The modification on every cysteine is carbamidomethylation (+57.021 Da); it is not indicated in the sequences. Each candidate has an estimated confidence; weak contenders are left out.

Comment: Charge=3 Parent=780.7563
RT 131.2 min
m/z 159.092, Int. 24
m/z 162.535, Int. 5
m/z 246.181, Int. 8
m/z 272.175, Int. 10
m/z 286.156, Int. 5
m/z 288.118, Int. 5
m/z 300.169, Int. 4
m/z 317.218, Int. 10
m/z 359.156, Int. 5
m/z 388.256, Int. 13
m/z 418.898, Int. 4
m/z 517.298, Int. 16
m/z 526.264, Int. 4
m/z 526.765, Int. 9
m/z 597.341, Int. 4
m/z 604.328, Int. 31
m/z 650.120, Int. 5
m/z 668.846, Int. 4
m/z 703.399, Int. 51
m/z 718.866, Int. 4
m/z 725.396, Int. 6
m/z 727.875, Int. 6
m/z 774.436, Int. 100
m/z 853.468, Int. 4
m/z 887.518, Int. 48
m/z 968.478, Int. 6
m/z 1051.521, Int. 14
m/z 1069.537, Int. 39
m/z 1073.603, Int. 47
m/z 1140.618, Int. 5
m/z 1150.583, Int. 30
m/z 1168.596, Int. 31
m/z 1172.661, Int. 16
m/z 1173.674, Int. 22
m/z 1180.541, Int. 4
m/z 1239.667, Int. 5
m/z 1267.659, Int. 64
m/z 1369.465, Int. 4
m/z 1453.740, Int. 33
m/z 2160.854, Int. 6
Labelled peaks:
imm W	159.092
y2	246.181
int. WL-CO	272.175
int. VW	286.156
int. ADT	288.118
int. WL	300.169
y3	317.218
int. SEAA	359.156
y4	388.256
y5	517.298
b10-H2O²⁺	526.264
b5	597.341
y6	604.328
y7	703.399
b13-NH3²⁺	718.866
b6	725.396
y8	774.436
y9	887.518
b9	968.478
b10-H2O	1051.521
b10	1069.537
y10	1073.603
b11-H2O	1150.583
b11	1168.596
y11	1172.661
y11 isotope	1173.674
a12	1239.667
b12	1267.659
b13	1453.740
Best match: LRTPEQGADTVVWLAVSEAAVK (confidence 99%)
Modified residues: none; Chemical formula: C104H170N28O33; Theoretical neutral mass: 2339.2485 Da; Error: -0.6 ppm; Observed mass: 2339.247 Da

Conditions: The sample was prepared from Carassius carassius. Experimental condition: material: brain; extract: phosphopeptides (TiO2 enrichment). Proteins were proteolysed with trypsin. The measurements were made on Q Exactive.